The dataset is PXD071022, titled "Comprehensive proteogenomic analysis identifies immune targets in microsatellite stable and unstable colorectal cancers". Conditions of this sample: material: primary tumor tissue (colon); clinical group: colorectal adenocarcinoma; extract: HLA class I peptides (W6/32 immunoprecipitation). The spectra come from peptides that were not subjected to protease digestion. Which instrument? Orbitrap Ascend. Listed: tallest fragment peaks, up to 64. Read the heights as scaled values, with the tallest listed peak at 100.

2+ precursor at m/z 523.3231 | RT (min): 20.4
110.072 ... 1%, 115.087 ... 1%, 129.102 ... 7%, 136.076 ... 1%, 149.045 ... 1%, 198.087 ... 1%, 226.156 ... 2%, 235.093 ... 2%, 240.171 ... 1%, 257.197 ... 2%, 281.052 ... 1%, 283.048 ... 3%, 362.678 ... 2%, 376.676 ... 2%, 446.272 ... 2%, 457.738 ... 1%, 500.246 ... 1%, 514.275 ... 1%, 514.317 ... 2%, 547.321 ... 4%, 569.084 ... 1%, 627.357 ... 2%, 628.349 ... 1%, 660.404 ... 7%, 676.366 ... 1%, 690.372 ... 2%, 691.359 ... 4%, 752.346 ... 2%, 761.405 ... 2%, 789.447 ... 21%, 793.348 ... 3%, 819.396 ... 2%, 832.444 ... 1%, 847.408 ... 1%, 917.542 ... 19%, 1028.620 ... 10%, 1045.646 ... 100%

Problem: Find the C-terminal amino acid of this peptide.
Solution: Leucine or isoleucine, L/I.

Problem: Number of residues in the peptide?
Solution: A total of 9 residues.

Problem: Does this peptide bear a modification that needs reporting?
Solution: No.

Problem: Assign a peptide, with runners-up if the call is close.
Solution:
1. KKELTGRTL | 0.99

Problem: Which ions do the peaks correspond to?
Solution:
| m/z | ion |
|---|---|
| 240.171 | b(2)-NH3 |
| 257.197 | b(2) |
| 446.272 | y(4) |
| 514.317 | parent-H2O(2+) |
| 547.321 | y(5) |
| 660.404 | y(6) |
| 789.447 | y(7) |
| 917.542 | y(8) |